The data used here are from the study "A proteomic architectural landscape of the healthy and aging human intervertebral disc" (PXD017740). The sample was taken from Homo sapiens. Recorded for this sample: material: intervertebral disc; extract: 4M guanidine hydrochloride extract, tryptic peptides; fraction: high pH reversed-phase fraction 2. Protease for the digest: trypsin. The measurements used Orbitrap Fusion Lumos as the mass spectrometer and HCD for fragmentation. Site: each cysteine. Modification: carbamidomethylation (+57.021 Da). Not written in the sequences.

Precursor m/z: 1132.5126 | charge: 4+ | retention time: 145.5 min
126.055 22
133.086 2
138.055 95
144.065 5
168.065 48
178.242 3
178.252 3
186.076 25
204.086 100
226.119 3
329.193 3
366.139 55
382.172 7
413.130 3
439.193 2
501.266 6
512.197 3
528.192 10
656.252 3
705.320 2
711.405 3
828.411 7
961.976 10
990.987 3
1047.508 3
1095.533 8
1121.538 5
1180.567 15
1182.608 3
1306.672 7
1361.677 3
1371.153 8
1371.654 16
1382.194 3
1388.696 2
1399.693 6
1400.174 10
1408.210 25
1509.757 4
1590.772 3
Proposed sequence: no confident match
Measured neutral mass: 4526.021 Da